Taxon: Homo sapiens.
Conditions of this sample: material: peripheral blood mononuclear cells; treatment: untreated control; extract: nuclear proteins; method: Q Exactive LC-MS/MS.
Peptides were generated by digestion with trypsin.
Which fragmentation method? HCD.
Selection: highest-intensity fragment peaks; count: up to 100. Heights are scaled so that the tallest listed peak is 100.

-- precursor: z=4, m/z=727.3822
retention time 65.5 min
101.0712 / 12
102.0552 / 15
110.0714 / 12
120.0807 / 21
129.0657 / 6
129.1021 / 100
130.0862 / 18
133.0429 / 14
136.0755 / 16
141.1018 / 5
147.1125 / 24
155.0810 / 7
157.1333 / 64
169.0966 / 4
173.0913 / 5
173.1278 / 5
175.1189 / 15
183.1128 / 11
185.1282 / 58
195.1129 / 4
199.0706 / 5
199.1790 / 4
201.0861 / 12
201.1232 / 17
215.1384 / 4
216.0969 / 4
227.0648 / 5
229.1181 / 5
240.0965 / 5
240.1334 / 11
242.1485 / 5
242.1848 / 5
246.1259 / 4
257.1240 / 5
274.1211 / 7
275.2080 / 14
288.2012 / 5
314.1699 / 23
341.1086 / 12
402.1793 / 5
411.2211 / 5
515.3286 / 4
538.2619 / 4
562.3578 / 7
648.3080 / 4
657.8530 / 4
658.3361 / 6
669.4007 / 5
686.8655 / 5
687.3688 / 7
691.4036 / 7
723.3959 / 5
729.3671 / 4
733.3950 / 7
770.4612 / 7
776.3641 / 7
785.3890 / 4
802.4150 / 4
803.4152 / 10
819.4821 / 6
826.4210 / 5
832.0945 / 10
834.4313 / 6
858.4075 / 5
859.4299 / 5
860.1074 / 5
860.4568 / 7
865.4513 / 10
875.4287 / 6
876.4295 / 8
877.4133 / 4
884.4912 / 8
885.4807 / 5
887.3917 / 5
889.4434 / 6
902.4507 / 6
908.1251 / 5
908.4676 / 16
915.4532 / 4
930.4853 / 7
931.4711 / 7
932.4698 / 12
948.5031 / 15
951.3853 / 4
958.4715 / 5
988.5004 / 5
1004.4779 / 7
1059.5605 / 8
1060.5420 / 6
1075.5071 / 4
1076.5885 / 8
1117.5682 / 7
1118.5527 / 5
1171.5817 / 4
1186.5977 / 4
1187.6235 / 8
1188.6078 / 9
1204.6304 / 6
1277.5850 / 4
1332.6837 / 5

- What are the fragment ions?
  101.0712: imm(Q), 102.0552: imm(E), 120.0807: imm(F), 129.1021: y_1-H2O+, 130.0862: y_1-NH3+, 133.0429: imm(C(cam)), 147.1125: y_1+, 157.1333: a_2+, 185.1282: b_2+, 275.2080: y_2+, 314.1699: b_3+, 402.1793: int(QLC(+57.02)), 562.3578: y_5+, 657.8530: y_11-H2O++, 658.3361: y_11-NH3++, 691.4036: y_6+, 723.3959: y_12++, 803.4152: y_13++, 819.4821: y_7+, 832.0945: y_20+++, 908.1251: y_22+++, 908.4676: y_22+++ iso1, 988.5004: y_16++, 1059.5605: y_9-NH3+, 1060.5420: b_9+, 1076.5885: y_9+, 1171.5817: b_10-NH3+, 1187.6235: y_10-NH3+, 1188.6078: b_10+, 1204.6304: y_10+

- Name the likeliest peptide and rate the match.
  LAEVSQRFEQLC(+57.02)LQQQEKESSLKK (prob. 0.99)

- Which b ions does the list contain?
  b2, b3, b9 and b10.

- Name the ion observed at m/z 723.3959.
  Ion y_12++ is the peak at m/z 723.3959: the last 12 residues (LQQQEKESSLKK), charge 2+.

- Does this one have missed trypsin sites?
  Number missed: 3, directly after R7, K18 and K23.

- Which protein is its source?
  Microtubule-actin cross-linking factor 1, isoforms 1/2/3/4/5 (MACF1, Q9UPN3), residues 4195 to 4218.